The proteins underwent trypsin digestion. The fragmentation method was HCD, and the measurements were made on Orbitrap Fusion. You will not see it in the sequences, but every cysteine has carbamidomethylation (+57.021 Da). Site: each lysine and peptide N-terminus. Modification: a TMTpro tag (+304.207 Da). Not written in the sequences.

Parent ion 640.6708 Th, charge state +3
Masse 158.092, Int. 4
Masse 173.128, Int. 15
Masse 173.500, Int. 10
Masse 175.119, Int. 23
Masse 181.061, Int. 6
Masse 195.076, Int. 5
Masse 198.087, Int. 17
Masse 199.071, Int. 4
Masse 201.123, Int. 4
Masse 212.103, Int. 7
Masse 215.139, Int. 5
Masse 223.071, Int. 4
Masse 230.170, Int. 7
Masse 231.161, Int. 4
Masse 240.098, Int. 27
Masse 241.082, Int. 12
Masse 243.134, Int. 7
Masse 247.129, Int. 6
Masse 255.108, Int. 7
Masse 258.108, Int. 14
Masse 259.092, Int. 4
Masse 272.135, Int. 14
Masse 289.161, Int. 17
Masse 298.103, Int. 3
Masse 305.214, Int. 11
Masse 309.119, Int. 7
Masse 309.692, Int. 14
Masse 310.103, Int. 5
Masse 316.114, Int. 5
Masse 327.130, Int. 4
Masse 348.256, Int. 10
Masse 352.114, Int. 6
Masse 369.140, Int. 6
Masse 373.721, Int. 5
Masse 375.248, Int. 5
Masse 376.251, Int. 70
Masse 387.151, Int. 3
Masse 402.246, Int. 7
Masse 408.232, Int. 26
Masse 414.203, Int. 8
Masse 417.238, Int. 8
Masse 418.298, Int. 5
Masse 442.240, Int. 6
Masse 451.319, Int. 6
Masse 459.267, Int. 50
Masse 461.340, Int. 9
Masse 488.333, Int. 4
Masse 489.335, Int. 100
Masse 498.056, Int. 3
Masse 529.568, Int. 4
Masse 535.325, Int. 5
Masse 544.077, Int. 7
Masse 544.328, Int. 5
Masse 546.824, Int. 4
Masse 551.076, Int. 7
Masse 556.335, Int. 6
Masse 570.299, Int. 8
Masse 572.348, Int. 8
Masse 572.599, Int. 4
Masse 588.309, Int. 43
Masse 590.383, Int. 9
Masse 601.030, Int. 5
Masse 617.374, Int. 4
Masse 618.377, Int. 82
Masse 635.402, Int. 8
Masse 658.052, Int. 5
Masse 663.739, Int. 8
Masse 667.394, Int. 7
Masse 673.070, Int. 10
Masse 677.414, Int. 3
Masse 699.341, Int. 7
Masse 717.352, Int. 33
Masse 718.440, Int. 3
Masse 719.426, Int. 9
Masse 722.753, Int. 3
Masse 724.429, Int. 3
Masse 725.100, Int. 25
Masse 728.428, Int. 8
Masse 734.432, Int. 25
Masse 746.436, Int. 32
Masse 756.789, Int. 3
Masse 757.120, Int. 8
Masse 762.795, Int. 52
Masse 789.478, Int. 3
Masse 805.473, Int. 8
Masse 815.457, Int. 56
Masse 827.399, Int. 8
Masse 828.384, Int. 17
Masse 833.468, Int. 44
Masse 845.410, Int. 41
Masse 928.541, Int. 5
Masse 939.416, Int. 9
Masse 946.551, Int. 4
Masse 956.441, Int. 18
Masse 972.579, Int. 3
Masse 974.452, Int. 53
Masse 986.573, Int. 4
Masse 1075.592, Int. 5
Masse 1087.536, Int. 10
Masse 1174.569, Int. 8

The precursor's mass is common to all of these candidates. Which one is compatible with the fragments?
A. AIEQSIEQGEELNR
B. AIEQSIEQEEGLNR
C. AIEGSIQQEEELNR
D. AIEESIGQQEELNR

AIEQSIEQEEGLNR, labeled B. Matched b and y ions: 15 for A, 17 for B, 6 for C and 6 for D.

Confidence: near certain
Fragment assignments: 175.119 is y1; 289.161 is y2; 402.246 is y3; 459.267 is y4; 588.309 is y5; 717.352 is y6; 845.410 is y7; 974.452 is y8; 1087.536 is y9; 1174.569 is y10; 376.251 is b1; 489.335 is b2; 618.377 is b3; 746.436 is b4; 833.468 is b5; 946.551 is b6; 1075.592 is b7; 158.092 is y1-NH3; 272.135 is y2-NH3; 442.240 is y4-NH3; 570.299 is y5-H2O; 699.341 is y6-H2O; 827.399 is y7-H2O; 828.384 is y7-NH3; 414.203 is y7-H2O++; 956.441 is y8-H2O; 728.428 is b4-H2O; 815.457 is b5-H2O; 928.541 is b6-H2O; 348.256 is a1; 461.340 is a2; 590.383 is a3; 718.440 is a4; 805.473 is a5; 173.128 is internal SI-CO; 201.123 is internal SI; 215.139 is internal IE-CO; 240.098 is internal EQ-H2O; 241.082 is internal EE-H2O; 243.134 is internal IE; 258.108 is internal EQ; 259.092 is internal EE; 298.103 is internal EEG-H2O; 316.114 is internal EEG; 369.140 is internal EQE-H2O; 387.151 is internal EQE; 305.214 is intact tag